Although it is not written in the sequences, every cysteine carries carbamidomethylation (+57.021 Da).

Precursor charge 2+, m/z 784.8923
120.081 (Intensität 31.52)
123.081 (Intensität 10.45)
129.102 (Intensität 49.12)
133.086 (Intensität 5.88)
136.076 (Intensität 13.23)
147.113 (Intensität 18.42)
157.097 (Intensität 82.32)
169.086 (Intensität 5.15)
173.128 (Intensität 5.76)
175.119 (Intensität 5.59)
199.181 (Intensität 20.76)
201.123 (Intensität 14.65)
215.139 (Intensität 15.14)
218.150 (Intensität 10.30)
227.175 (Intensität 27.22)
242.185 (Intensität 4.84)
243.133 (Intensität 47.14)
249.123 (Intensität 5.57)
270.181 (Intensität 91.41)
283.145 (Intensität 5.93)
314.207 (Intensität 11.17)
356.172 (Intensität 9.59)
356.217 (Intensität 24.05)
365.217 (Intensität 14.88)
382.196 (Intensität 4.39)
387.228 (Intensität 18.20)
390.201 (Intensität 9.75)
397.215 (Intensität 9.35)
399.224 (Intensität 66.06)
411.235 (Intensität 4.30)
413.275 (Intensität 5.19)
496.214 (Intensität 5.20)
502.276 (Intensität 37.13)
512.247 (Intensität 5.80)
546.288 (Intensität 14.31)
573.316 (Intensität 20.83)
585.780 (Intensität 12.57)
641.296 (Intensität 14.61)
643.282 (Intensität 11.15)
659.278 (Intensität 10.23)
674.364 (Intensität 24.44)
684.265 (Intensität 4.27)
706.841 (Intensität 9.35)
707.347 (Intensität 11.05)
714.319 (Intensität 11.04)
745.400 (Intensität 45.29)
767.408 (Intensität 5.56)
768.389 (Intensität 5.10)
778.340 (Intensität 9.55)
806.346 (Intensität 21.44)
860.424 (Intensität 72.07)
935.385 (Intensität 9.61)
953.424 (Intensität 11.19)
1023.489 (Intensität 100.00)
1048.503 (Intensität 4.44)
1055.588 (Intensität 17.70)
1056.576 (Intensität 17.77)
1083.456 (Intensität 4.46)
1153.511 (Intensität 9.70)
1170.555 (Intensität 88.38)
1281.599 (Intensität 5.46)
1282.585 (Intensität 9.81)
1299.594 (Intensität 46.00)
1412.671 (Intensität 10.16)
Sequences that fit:
* [Carbamyl]-LLEFYDATAHFAK, probability 0.99
Modified residues: carbamylation on the N-terminus
Chemical formula: C74H105N17O21
Error: +1.9 ppm
Intensity explained: 75%
Residues whose order the peaks leave open: none
Ion assignments:
120.081 (Intensität 31.52) Imm-F
123.081 (Intensität 10.45) ?
129.102 (Intensität 49.12) a1+
133.086 (Intensität 5.88) ?
136.076 (Intensität 13.23) Imm-Y
147.113 (Intensität 18.42) y1+
157.097 (Intensität 82.32) b1+
169.086 (Intensität 5.15) ?
173.128 (Intensität 5.76) ?
175.119 (Intensität 5.59) ?
199.181 (Intensität 20.76) ?
201.123 (Intensität 14.65) y2-NH3+
215.139 (Intensität 15.14) internal-LE-CO
218.150 (Intensität 10.30) y2+
227.175 (Intensität 27.22) ?
242.185 (Intensität 4.84) a2+
243.133 (Intensität 47.14) internal-LE
249.123 (Intensität 5.57) ?
270.181 (Intensität 91.41) b2+
283.145 (Intensität 5.93) ?
314.207 (Intensität 11.17) ?
356.172 (Intensität 9.59) internal-AHF
356.217 (Intensität 24.05) ?
365.217 (Intensität 14.88) y3+
382.196 (Intensität 4.39) ?
387.228 (Intensität 18.20) ?
390.201 (Intensität 9.75) internal-LEF
397.215 (Intensität 9.35) ?
399.224 (Intensität 66.06) b3+
411.235 (Intensität 4.30) ?
413.275 (Intensität 5.19) ?
496.214 (Intensität 5.20) ?
502.276 (Intensität 37.13) y4+
512.247 (Intensität 5.80) y9++
546.288 (Intensität 14.31) b4+
573.316 (Intensität 20.83) y5+
585.780 (Intensität 12.57) y10++
641.296 (Intensität 14.61) y11-H2O++
643.282 (Intensität 11.15) ?
659.278 (Intensität 10.23) ?
674.364 (Intensität 24.44) y6+
684.265 (Intensität 4.27) ?
706.841 (Intensität 9.35) y12++
707.347 (Intensität 11.05) y12++ 13C
714.319 (Intensität 11.04) ?
745.400 (Intensität 45.29) y7+
767.408 (Intensität 5.56) ?
768.389 (Intensität 5.10) ?
778.340 (Intensität 9.55) ?
806.346 (Intensität 21.44) ?
860.424 (Intensität 72.07) y8+
935.385 (Intensität 9.61) ?
953.424 (Intensität 11.19) ?
1023.489 (Intensität 100.00) y9+
1048.503 (Intensität 4.44) ?
1055.588 (Intensität 17.70) ?
1056.576 (Intensität 17.77) ?
1083.456 (Intensität 4.46) ?
1153.511 (Intensität 9.70) ?
1170.555 (Intensität 88.38) y10+
1281.599 (Intensität 5.46) y11-H2O+
1282.585 (Intensität 9.81) y11-NH3+
1299.594 (Intensität 46.00) y11+
1412.671 (Intensität 10.16) y12+

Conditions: The sample was obtained from Homo sapiens. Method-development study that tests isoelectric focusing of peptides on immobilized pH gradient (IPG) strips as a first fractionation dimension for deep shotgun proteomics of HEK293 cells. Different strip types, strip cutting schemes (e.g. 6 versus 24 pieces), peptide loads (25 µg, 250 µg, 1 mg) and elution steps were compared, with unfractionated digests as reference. The digesting enzyme was trypsin. Peptide fragmentation: HCD.